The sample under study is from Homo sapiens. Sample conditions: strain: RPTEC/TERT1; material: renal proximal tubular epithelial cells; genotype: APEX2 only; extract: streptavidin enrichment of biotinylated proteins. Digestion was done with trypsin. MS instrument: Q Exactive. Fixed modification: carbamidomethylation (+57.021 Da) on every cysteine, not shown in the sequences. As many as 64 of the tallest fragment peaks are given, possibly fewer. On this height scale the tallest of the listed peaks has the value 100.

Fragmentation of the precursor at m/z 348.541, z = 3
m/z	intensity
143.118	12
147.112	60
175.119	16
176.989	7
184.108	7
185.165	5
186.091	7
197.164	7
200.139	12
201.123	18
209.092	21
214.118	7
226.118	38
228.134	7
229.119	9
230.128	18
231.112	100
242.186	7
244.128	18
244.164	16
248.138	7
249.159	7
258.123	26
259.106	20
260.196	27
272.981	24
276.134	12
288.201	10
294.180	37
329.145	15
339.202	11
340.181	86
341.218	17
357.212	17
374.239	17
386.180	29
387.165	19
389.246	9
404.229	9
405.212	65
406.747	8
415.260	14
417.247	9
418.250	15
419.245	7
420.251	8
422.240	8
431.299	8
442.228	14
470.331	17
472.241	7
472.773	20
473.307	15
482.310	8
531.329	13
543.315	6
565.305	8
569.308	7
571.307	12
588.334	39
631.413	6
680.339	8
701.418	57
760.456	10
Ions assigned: y1 = 147.112, y2 = 260.196, y3 = 374.239, y4 = 473.307, y5 = 588.334, y6 = 701.418, y7^2+ = 415.260, y8^2+ = 472.773, b5 = 571.307, y2-H2O = 242.186, y3-NH3 = 357.212, y7-NH3^2+ = 406.747, a5 = 543.315, internal DVN = 329.145, internal LDVN = 442.228, internal DKLD = 472.241
Peptide: VDKLDVNIK
Estimated probability: 99%
Could also be: none
Mods: none
Theoretical neutral mass: 1042.6023 Da
Matched intensity: 28%
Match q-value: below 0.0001
Order not fixed by the main ion series: none